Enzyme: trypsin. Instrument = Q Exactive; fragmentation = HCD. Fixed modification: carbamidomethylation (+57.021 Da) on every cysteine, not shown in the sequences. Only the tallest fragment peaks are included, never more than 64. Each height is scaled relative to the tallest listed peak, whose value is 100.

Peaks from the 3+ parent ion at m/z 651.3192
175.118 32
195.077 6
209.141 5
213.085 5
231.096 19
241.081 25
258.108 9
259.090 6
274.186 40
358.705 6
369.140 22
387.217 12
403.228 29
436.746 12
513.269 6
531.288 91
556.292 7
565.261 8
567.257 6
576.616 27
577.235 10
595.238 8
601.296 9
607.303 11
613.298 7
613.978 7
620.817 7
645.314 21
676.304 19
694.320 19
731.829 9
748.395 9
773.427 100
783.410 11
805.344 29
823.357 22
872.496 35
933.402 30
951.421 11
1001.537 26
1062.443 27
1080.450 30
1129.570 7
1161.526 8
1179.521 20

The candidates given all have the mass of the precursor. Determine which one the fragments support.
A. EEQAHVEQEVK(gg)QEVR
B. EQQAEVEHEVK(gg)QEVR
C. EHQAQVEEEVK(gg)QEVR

A
Counting the matched b and y ions gives 17 for A, 13 for B and 12 for C.

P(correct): 99%
Identified fragments: y1 (175.118), a2 (231.096), b2-H2O (241.081), int. EQ (258.108), b2 (259.090), y2 (274.186), b3-H2O (369.140), y5^2 (387.217), y3 (403.228), y6^2 (436.746), y4-H2O (513.269), y4 (531.288), y8-H2O^2 (556.292), b5-H2O (577.235), b5 (595.238), y9-H2O^2 (620.817), prec-H2O^3 (645.314), b6-H2O (676.304), b6 (694.320), y5 (773.427), y12^2 (783.410), b7-H2O (805.344), b7 (823.357), y6 (872.496), b8-H2O (933.402), b8 (951.421), y7 (1001.537), b9-H2O (1062.443), b9 (1080.450), b10-H2O (1161.526), b10 (1179.521)